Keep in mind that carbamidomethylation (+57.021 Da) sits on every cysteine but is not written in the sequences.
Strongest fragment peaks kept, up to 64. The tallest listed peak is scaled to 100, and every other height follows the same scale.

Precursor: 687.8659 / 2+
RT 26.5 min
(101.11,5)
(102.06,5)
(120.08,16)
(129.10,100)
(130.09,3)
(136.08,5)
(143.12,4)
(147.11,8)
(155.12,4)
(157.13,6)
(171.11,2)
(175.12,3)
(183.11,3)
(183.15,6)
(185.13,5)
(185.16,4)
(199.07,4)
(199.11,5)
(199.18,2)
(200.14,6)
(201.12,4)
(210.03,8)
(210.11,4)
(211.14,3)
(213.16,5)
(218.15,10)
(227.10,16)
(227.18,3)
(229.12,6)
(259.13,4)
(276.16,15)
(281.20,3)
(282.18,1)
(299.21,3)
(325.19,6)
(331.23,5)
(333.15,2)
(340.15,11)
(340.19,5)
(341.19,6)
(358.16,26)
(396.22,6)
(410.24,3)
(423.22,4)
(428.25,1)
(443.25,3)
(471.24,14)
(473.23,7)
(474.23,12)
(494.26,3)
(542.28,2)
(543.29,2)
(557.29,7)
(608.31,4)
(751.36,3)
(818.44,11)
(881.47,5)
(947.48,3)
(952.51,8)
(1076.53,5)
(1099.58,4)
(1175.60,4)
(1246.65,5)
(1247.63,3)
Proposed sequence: KAVEEPLNAFKE [0.99]
Molecular formula: C62H99N15O20; Theoretical neutral mass: 1373.7191 Da; Backbone bonds with an ion: 8 of 11; Source protein: Leukocyte surface antigen CD47 (CD47, Q08722); Observed mass: 1373.717 Da
Peak assignments:
- internal-VEE, 358.16
- F immonium, 120.08
- y2, 276.16
- y7, 818.44
- internal-VEE-H2O, 340.15
- b9, 952.51
- b5, 557.29
- internal-PLN, 325.19
- internal-PLNA, 396.22
- b2, 200.14
- internal-EPL, 340.19
- E immonium, 102.06
- a1, 101.11
- y9, 1076.53
- b8, 881.47
- y3, 423.22
- y2-NH3, 259.13
- b10, 1099.58
- y5, 608.31
- y10, 1175.60
- b2-NH3, 183.11
- b3-H2O, 281.20
- b3, 299.21
- b4-H2O, 410.24
- y8, 947.48
- y4, 494.26
- internal-PLNAF, 543.29
- internal-NAF, 333.15
- b3-NH3, 282.18
- b4, 428.25

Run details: The sample was prepared from Homo sapiens. Brain homogenized in SDS buffer, ultracentrifuged; pellet solubilized in formic acid; reduced, alkylated, trypsin digested; ERLIC (amine column) fractionation into ~26 fractions; nano C18 LC on Q Exactive, data-dependent HCD top10. Sample conditions: run type: fraction series; material: post-mortem brain tissue; clinical group: dementia; fraction: ERLIC fraction 06. Ions fragmented via HCD.